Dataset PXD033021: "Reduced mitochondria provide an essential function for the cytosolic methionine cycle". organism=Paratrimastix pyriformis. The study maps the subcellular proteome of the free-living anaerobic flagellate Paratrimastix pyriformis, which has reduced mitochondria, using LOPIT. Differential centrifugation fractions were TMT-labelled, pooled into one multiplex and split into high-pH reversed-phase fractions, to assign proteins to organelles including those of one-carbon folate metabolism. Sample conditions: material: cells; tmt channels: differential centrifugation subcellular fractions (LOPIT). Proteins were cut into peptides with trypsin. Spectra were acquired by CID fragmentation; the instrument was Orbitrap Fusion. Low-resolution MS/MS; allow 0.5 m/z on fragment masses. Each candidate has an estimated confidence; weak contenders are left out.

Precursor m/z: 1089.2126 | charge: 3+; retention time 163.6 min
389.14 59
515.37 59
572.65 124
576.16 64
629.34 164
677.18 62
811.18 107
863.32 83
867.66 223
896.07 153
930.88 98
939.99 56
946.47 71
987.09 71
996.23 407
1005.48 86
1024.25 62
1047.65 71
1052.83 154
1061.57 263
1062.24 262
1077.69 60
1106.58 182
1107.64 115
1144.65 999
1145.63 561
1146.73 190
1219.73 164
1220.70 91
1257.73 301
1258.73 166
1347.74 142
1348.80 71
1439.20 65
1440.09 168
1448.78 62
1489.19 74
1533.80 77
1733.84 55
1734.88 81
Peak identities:
389.14: y3
629.34: y11++
811.18: b13++
867.66: b14++
896.07: b15++
946.47: y8
996.23: b17-H2O++
1005.48: b17++
1024.25: y19++
1047.65: y9
1052.83: b18-H2O++
1061.57: b18++
1106.58: b8
1107.64: b8 isotope
1144.65: y10
1145.63: y10 isotope
1219.73: b9
1220.70: b9 isotope
1257.73: y11
1258.73: y11 isotope
1347.74: b10
1348.80: b10 isotope
1439.20: b25++
1448.78: b11
1733.84: b14
Candidate: (+229.16)-QAFTADGWLQTGDIGSMLPTGC(+57.02)LQVVDR
P(correct): 0.90
PTMs: a TMT 6/10/11-plex tag on the N-terminus and carbamidomethylation on C22
Chemical formula: C139[13C]4H226N37[15N]O45S2
Monoisotopic mass: 3264.6110 Da
Error: +1.5 ppm
Cleavages seen: 12 of 27
Protein match: Long chain acyl-CoA synthetase 7 (PAPYR_5786, A0ABQ8UL13)
Observed mass: 3264.616 Da
Order not shown by the fragments: Q1-W8, G12-D13, S16-M17, G21-V25, V26-R28